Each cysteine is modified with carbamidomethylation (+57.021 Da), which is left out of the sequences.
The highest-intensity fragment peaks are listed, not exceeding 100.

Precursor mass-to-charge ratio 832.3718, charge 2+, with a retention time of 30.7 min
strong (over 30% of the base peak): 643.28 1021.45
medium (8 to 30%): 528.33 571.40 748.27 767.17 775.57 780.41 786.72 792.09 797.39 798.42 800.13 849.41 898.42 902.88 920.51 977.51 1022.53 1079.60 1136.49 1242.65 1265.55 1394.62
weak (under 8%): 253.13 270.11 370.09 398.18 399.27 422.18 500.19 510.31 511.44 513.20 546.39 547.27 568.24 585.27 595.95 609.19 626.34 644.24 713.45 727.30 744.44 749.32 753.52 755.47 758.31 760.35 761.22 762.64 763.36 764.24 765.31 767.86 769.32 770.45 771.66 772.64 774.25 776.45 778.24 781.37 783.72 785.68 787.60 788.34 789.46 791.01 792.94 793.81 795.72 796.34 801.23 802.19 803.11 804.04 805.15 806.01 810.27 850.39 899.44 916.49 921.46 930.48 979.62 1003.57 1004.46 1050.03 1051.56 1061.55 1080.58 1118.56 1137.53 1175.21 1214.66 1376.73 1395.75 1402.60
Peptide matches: {"LREEDTATYYCSR": 0.99}
PTMs: only the fixed ones
Monoisotopic mass: 1662.7308 Da
Precursor error: -1.0 ppm
From protein: Anti-V3 immunglobulin heavy chain (A0A978W7C8)
Species: Mus musculus
Measured neutral mass: 1662.729 Da
Peak labels:
253.13 → b2-NH3
399.27 → b3
422.18 → y3
510.31 → b4-H2O
528.33 → b4
568.24 → y4-NH3
585.27 → y4
626.34 → b5-NH3
643.28 → b5
644.24 → b5 iso1
727.30 → b6-NH3
744.44 → b6
748.27 → y5
749.32 → y5 iso1
797.39 → b7-H2O
849.41 → y6
850.39 → y6 iso1
898.42 → b8-H2O
916.49 → b8
920.51 → y7
921.46 → y7 iso1
1003.57 → y8-H2O
1021.45 → y8
1022.53 → y8 iso1
1051.56 → a9
1061.55 → b9-H2O
1079.60 → b9
1080.58 → b9 iso1
1118.56 → y9-H2O
1136.49 → y9
1137.53 → y9 iso1
1214.66 → a10
1242.65 → b10
1265.55 → y10
1394.62 → y11
1395.75 → y11 iso1
1402.60 → b11

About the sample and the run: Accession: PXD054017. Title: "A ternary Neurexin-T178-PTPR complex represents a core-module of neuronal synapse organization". Species in the dataset: Mus musculus and Rattus norvegicus. Experimental condition: material: brain membrane fraction; treatment: affinity purification with anti-NLGN3; method: Orbitrap Elite, CID top10. Peptides were produced with trypsin as the protease. Spectra were acquired by CID fragmentation. MS2 resolution: low (0.5 m/z tolerance).